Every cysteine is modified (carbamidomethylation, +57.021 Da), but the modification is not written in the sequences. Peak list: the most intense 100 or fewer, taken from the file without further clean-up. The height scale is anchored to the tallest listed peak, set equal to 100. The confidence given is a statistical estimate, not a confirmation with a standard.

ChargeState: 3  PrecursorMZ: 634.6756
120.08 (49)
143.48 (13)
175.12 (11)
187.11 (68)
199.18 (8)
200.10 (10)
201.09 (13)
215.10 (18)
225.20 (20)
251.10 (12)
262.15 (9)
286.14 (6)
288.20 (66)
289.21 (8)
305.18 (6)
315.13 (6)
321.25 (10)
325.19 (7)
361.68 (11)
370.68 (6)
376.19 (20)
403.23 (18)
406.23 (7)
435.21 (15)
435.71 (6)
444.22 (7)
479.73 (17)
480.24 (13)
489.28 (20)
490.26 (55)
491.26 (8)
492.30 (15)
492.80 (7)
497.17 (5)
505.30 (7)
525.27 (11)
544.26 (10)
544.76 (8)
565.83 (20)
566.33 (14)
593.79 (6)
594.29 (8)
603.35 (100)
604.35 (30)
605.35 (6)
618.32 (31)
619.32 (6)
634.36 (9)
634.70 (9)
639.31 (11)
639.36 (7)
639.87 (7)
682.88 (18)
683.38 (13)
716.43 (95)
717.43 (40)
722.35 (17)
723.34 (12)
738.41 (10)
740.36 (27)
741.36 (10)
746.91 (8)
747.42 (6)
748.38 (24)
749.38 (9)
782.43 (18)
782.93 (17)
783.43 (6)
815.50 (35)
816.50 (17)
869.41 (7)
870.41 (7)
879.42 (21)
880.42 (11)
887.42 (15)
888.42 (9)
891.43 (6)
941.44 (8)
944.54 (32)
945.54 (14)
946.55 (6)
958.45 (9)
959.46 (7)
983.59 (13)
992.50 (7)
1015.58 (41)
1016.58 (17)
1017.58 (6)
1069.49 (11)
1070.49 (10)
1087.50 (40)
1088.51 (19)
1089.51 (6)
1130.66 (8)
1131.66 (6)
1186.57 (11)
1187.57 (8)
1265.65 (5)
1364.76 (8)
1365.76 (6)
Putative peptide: QADPINTFAEVLISDLR, probability 0.90
PTMs: none
Monoisotopic mass: 1900.9894 Da
Mass error: +8.2 ppm
Share of listed intensity explained: 57%
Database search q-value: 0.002
Protein match: Condensin complex subunit capg-1 (capg-1, G5EFJ4)
Location: 449-465
Precursor neutral mass: 1901.005 Da
Peptide ends: one end was not made by the enzyme
Residues the ladder does not order: Q1-A2, P4-I5
Peaks accounted for: 120.08 -> F immonium; 175.12 -> y1; 200.10 -> b2; 201.09 -> int AE; 288.20 -> y2; 289.21 -> y2 isotope; 315.13 -> b3; 325.19 -> int PIN; 403.23 -> y3; 490.26 -> y4; 491.26 -> y4 isotope; 525.27 -> b5; 603.35 -> y5; 604.35 -> y5 isotope; 605.35 -> y5 2nd isotope; 639.31 -> b6; 716.43 -> y6; 717.43 -> y6 isotope; 722.35 -> b7-H2O; 740.36 -> b7; 741.36 -> b7 isotope; 815.50 -> y7; 816.50 -> y7 isotope; 869.41 -> b8-H2O; 870.41 -> b8-H2O isotope; 887.42 -> b8; 888.42 -> b8 isotope; 941.44 -> b9-NH3; 944.54 -> y8; 945.54 -> y8 isotope; 946.55 -> y8 2nd isotope; 958.45 -> b9; 959.46 -> b9 isotope; 1015.58 -> y9; 1016.58 -> y9 isotope; 1017.58 -> y9 2nd isotope; 1069.49 -> b10-H2O; 1087.50 -> b10; 1088.51 -> b10 isotope; 1089.51 -> b10 2nd isotope; 1186.57 -> b11; 1187.57 -> b11 isotope

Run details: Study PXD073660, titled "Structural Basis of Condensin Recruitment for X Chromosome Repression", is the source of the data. Sample origin: Caenorhabditis elegans. Experimental condition: treatment: BS3 cross-linking; dose: 0.5 mM BS3; extract: in-gel trypsin digest of cross-linked bands. Proteins were cut into peptides with trypsin. Mass spectrometer: Orbitrap Ascend.